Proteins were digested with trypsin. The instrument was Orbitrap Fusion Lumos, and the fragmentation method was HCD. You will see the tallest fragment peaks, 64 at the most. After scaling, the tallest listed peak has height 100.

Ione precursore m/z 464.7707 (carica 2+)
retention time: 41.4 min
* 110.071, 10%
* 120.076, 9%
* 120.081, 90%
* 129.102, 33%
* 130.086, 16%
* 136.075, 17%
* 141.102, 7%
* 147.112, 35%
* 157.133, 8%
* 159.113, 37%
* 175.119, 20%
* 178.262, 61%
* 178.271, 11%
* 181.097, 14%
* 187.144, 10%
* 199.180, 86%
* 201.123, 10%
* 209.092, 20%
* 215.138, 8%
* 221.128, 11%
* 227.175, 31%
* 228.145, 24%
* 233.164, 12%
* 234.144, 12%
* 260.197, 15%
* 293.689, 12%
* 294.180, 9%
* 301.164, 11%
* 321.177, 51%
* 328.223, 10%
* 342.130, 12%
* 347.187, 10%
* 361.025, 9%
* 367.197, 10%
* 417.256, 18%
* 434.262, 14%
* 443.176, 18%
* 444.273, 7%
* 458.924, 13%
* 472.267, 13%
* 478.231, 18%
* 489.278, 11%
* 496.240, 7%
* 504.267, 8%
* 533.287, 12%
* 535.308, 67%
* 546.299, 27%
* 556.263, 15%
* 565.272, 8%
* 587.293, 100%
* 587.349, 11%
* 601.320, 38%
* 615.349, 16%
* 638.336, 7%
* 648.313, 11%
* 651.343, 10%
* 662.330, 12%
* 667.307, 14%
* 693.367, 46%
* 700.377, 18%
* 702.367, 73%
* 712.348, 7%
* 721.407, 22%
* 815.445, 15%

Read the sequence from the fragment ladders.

Precursor neutral mass is 927.527 Da (m/z 464.7707, charge state 2+).

y ions, from the C-terminus, starting at water plus a proton (19.018):
y1 147.112: +128.094 = K
y2 260.197: +113.085 = L/I
y4 504.267: +244.070 = possibly D + E, or M(+15.99) + P
y5 601.320: +97.053 = P
y6 702.367: +101.047 = T
y7 815.445: +113.078 = L/I
Gap from the last y ion to MH+: 113.09 = L/I

b ions in order from the N-terminus, measured from a proton (1.007):
b2 227.175: +226.168 = a mass that would fit L/I + L/I
b3 328.223: +101.048 = T

From these steps alone: LLTP<gap 244.070>LK. I and L are not distinguished.

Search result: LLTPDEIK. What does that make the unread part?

DE accounts for the 244.070 gap (calc. 244.070).
Total: 927.528 Da calculated, 927.527 Da from the precursor.

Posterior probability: 99%
Fragment matches:
mz,ion
129.102,y1-H2O
130.086,y1-NH3
147.112,y1
199.180,a2
227.175,b2
260.197,y2
301.164,y5++
328.223,b3
342.130,internal-PDE
443.176,internal-TPDE
504.267,y4
601.320,y5
702.367,y6
815.445,y7
Apparently also in the isolation window: RAPFDLFENRK (3+), giving b2 228.145, y3 417.256, b4 472.267, y4 546.299, b5 587.293, y5 693.367, b6 700.377